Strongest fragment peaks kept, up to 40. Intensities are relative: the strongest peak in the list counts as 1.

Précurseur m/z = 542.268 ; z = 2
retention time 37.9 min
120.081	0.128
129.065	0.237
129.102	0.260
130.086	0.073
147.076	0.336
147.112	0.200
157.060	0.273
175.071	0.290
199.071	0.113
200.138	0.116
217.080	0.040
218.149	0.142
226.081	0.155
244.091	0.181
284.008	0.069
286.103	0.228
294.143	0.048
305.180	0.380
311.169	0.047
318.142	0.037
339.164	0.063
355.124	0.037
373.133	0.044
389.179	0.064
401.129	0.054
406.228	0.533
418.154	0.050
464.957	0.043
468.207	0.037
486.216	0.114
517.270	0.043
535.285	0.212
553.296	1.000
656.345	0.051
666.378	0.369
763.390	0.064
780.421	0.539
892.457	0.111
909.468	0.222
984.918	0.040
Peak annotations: 120.081 -> immonium F, 129.102 -> y1-H2O, 130.086 -> y1-NH3, 147.076 -> a2, 147.112 -> y1, 157.060 -> b2-H2O, 175.071 -> b2, 199.071 -> int SE-H2O, 200.138 -> y2-H2O, 217.080 -> int SE, 218.149 -> y2, 226.081 -> int EN-H2O, 244.091 -> int EN, 286.103 -> b3-H2O, 305.180 -> y3, 401.129 -> b4-NH3, 406.228 -> y4, 418.154 -> b4, 535.285 -> y5-H2O, 553.296 -> y5, 666.378 -> y6, 763.390 -> y7-NH3, 780.421 -> y7, 909.468 -> y8
Peptide: SSENIFTSAK
Match confidence: high
Not ruled out: n/a
Modified residues: none
Elemental formula: C46H74N12O18
Theoretical neutral mass: 1082.5244 Da
Backbone bonds with an ion: 8 of 9
Neutral mass: 1082.521 Da

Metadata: In terms of species, the sample is from Homo sapiens. The spectra were recorded with HCD fragmentation.